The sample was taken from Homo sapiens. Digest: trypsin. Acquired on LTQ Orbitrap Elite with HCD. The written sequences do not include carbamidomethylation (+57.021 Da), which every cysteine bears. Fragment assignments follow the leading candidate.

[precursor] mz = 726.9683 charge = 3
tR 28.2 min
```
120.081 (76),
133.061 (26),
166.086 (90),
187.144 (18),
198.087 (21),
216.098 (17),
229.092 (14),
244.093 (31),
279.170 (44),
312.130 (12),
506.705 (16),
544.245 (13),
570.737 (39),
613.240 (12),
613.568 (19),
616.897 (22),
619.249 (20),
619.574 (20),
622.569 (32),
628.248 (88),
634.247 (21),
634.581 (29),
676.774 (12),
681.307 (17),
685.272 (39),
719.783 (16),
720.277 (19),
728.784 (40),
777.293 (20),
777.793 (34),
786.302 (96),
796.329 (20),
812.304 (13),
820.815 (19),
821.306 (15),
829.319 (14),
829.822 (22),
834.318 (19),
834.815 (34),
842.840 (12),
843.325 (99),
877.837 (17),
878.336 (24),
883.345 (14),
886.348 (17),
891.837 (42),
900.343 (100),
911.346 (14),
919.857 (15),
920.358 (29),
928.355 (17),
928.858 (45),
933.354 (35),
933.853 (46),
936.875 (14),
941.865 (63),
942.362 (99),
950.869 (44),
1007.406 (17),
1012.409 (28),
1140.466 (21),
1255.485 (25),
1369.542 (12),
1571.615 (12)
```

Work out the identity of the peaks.
ion	m/z
y(1) +F	166.086
y(2) +I	279.170
b(2) +DQ	244.093
b(5) +GSR	544.245
b(6) +H	681.307
b(7) +D	796.329
b(9) +SE	1012.409
b(9)++	506.705
b(10) +Q	1140.466
b(10)++	570.737
b(11) +D	1255.485
b(11)++	628.248
b(12) +N	1369.542
b(12)++	685.272
b(13)++ +S	728.784
b(14)++ +D	786.302
b(15)++ +N	843.325
b(16)++ +N	900.343
b(17)++ +T	950.869
b(18)++ +I	1007.406
b(11)-H2O++	619.249
b(13)-H2O++	719.783
b(13)-NH3++	720.277
b(14)-H2O++	777.293
b(14)-NH3++	777.793
b(15)-H2O++	834.318
b(15)-NH3++	834.815
b(16)-NH3++	891.837
b(17)-H2O++	941.865
b(17)-NH3++	942.362
a(2)	216.098
internal NN	229.092
imm F	120.081

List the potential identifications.
* DQGSRHDSEQDNSDNNTIF	firm, 99%

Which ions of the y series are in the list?
y1 and y2.

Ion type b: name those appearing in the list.
b2, b5, b6, b7, b9, b10, b11, b12, b13, b14, b15, b16, b17 and b18.